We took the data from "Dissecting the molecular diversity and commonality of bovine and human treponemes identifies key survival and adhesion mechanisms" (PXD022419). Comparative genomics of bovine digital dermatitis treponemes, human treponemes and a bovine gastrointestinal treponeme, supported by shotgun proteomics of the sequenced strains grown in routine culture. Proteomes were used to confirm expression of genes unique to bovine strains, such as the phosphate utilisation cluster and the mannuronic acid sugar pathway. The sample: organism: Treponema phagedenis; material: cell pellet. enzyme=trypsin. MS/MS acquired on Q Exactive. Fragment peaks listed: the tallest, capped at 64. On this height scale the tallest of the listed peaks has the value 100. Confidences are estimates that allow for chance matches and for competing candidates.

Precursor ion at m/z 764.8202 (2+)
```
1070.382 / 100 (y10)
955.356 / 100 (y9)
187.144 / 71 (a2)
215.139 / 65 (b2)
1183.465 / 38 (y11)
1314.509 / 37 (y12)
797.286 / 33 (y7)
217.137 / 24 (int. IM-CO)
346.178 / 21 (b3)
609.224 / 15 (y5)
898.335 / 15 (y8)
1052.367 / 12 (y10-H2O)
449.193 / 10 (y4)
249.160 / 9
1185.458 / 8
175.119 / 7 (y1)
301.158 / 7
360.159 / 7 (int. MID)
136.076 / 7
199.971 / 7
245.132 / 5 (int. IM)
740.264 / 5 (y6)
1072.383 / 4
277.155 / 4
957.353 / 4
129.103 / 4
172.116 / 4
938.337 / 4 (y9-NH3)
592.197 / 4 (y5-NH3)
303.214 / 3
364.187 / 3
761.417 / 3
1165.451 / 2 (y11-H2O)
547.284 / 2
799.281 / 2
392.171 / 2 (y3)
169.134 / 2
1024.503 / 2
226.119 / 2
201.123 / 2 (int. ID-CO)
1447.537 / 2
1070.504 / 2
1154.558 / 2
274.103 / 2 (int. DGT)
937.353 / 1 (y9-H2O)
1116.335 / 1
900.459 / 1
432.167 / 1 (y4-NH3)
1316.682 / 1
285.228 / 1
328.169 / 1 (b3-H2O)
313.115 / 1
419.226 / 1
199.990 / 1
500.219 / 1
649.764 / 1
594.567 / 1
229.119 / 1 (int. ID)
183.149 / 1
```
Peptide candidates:
#1 TIMIDGTGMC(+57.02)GGC(+57.02)R (prob. 99%)
PTMs: carbamidomethylation on C10 and carbamidomethylation on C13
Elemental formula: C58H101N19O21S4
Precursor error: -2.9 ppm
Residues whose order the peaks leave open: T1-I2, G12-C13